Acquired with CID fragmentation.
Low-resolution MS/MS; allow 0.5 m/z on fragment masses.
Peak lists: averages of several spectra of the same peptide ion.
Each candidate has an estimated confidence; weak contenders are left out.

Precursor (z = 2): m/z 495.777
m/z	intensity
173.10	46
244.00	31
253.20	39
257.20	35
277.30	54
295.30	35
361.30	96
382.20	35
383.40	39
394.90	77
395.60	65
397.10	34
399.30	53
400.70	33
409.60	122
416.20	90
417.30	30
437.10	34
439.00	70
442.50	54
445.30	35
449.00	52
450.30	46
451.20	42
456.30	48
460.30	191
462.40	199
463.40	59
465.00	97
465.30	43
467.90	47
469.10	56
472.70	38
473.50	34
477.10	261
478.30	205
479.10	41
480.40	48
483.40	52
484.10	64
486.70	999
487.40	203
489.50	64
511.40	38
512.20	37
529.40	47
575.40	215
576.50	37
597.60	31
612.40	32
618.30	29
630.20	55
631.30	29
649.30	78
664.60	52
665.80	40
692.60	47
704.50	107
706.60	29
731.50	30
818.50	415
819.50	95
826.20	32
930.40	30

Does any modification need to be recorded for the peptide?
No, none to report.

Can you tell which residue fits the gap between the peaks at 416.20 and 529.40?
A gap of 113.20 fits leucine or isoleucine (L/I), residue mass 113.08.

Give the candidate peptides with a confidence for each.
- ATNEITTLK	firm

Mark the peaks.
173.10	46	b2+
244.00	31	?
253.20	39	?
257.20	35	?
277.30	54	?
295.30	35	?
361.30	96	y3+
382.20	35	?
383.40	39	?
394.90	77	?
395.60	65	?
397.10	34	?
399.30	53	?
400.70	33	?
409.60	122	y7++
416.20	90	b4+
417.30	30	b4+ iso1
437.10	34	?
439.00	70	?
442.50	54	?
445.30	35	y4-NH3+
449.00	52	?
450.30	46	?
451.20	42	?
456.30	48	?
460.30	191	y8++
462.40	199	y4+
463.40	59	y4+ iso1
465.00	97	?
465.30	43	?
467.90	47	?
469.10	56	?
472.70	38	?
473.50	34	?
477.10	261	?
478.30	205	?
479.10	41	?
480.40	48	?
483.40	52	?
484.10	64	?
486.70	999	precursor-H2O++
487.40	203	?
489.50	64	?
511.40	38	?
512.20	37	?
529.40	47	b5+
575.40	215	y5+
576.50	37	y5+ iso1
597.60	31	?
612.40	32	b6-H2O+
618.30	29	?
630.20	55	?
631.30	29	?
649.30	78	?
664.60	52	?
665.80	40	?
692.60	47	?
704.50	107	y6+
706.60	29	?
731.50	30	b7+
818.50	415	y7+
819.50	95	y7+ iso1
826.20	32	?
930.40	30	?

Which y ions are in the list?
y3, y4, y5, y6, y7 and y8.

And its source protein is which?
Dynamin-related protein dnm1 (dnm1, Q09748), residues 587 to 595.